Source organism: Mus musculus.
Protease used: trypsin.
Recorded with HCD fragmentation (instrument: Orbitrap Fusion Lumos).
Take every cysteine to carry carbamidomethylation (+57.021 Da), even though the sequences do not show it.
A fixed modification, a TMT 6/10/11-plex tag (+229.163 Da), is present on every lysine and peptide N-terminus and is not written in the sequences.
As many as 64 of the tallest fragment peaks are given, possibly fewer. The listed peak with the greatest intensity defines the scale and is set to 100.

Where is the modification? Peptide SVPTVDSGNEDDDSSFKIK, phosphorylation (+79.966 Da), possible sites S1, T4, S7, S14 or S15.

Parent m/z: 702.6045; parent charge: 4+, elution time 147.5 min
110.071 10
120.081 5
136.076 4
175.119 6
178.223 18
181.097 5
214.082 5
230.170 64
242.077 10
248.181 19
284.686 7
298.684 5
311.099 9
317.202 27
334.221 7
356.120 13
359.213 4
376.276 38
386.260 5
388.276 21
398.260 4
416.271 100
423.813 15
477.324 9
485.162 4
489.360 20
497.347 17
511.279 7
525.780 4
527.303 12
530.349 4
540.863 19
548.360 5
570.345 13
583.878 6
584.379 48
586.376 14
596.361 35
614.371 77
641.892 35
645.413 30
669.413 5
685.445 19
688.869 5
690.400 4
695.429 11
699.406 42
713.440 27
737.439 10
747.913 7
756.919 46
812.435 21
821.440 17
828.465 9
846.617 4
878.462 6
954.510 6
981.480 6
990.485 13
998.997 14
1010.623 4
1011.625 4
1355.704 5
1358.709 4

b4 at 614.371, b5 at 713.440 and b6 at 828.465: consistent with S7, not with T4. Localization to S7 is in line with b2 at 416.271, b4 at 614.371 and b5 at 713.440; localization to S1 is not. It is S7, and not S14, that fits y6 2+ at 584.379, y8 2+ at 699.406 and y9 2+ at 756.919. The modification sits at S7, so the peptide is SVPTVDS(ph)GNEDDDSSFKIK.

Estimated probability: 0.99
Fragment matches:
120.081: imm F
230.170: tag ion
317.202: b1
376.276: y1
388.276: a2
398.260: b2-H2O
416.271: b2
423.813: y3 2+
489.360: y2
497.347: y4 2+
540.863: y5 2+
584.379: y6 2+
586.376: a4
596.361: b4-H2O
614.371: b4
641.892: y7 2+
685.445: a5
690.400: y8-H2O 2+
695.429: b5-H2O
699.406: y8 2+
713.440: b5
747.913: y9-H2O 2+
756.919: y9 2+
812.435: y10-H2O 2+
821.440: y10 2+
828.465: b6
846.617: y3
878.462: y11 2+
954.510: b8-H3PO4
998.997: y14-H3PO4 2+